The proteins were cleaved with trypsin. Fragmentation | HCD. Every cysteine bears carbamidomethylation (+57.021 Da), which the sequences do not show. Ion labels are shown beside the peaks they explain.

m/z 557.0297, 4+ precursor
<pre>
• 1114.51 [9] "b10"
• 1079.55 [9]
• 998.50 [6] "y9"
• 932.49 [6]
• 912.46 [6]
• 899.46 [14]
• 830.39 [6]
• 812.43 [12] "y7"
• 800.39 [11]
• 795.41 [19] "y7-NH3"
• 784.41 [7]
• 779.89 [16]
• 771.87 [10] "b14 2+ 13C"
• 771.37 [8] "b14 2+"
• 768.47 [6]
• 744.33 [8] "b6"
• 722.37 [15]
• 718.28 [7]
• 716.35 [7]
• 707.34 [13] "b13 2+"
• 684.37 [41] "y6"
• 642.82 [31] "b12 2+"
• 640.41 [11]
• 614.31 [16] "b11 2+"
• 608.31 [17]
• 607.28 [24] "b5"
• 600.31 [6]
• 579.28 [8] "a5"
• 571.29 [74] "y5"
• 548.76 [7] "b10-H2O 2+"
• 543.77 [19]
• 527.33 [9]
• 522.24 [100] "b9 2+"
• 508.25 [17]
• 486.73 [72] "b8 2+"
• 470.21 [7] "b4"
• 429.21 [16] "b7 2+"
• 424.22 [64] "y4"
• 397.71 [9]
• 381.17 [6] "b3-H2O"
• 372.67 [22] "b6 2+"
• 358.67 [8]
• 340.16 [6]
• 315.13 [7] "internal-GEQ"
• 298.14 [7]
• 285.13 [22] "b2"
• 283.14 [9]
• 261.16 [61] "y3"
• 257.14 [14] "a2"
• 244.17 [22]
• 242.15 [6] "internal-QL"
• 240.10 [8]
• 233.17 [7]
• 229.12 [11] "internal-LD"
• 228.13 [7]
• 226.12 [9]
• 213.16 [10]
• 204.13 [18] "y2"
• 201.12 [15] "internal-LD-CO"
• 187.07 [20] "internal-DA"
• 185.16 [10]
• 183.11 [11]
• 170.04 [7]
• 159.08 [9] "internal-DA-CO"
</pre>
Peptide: HFNAHHLDAALGEQLFYGGK, almost certain
Mods: none
Chemical formula: C102H145N29O28
Calculated monoisotopic mass: 2224.0814 Da
Precursor mass error: +3.7 ppm
Share of listed intensity explained: 70%
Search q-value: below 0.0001
Order not shown by the fragments: H1-F2, N3-A4, G19-K20